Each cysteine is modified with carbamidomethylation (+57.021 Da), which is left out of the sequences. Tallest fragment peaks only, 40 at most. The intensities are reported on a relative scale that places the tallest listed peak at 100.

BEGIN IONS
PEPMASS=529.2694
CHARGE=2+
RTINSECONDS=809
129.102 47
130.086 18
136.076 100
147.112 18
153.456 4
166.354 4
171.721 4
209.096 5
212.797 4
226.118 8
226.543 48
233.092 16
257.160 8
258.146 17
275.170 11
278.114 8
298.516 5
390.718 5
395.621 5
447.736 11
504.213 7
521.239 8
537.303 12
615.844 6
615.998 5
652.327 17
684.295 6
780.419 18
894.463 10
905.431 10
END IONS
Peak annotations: y1 +K = 147.112 | y2 +Q = 275.170 | y4 +YV = 537.303 | y5 +D = 652.327 | y6 +K = 780.419 | y6²⁺ = 390.718 | y7 +N = 894.463 | y7²⁺ = 447.736 | b2 +YN = 278.114 | b4 +KD = 521.239 | b5 +Y = 684.295 | y1-H2O = 129.102 | y1-NH3 = 130.086 | y2-H2O = 257.160 | y2-NH3 = 258.146 | b4-NH3 = 504.213 | imm Y = 136.076
First choice: YNKDYVQK [99%]
Modified residues: none
Calculated mass: 1056.5240 Da
Intensity explained: 72%
Cleavages seen: 7 of 7
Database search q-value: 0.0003
Source protein: Maltose ABC transporter substrate-binding protein (CBS1_02385, A0ABX5QQG3)
Protein positions: 133-140
Measured neutral mass: 1056.524 Da
Specificity: one end was not made by the enzyme
Order not fixed by the main ion series: none

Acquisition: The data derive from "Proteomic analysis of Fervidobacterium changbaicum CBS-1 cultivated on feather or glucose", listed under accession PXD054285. The sample originates from Fervidobacterium changbaicum. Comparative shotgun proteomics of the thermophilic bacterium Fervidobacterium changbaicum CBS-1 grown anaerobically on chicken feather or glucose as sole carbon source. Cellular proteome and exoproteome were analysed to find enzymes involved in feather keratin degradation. Sample details: strain: CBS-1; genome: CP026721. The peptides result from digestion with trypsin. Acquired on Orbitrap Exploris 480.